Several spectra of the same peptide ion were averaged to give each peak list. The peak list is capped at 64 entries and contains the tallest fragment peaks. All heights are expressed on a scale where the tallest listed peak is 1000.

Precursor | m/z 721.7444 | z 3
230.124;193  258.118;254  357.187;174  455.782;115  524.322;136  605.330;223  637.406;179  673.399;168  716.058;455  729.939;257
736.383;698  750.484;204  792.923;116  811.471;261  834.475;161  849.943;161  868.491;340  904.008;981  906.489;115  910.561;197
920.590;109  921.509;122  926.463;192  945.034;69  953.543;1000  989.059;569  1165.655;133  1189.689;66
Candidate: WAVANYLRPGDAVILLHVR (confidence 99%)
Molecular formula: C101H159N29O24
Share of listed intensity explained: 71%
Cleavages seen: 12 of 18
Annotated peaks: 230.124 a_2, 258.118 b_2, 357.187 b_3, 524.322 y_4, 637.406 y_5, 673.399 y_12²⁺, 716.058 p-NH3³⁺, 729.939 y_13²⁺, 750.484 y_6, 811.471 y_14²⁺, 868.491 y_15²⁺, 904.008 y_16²⁺, 920.590 y_8, 945.034 y_17-NH3²⁺, 953.543 y_17²⁺, 989.059 y_18²⁺, 1189.689 y_11

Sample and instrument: The origin of the sample is Zea mays. Fragmentation mode: CID.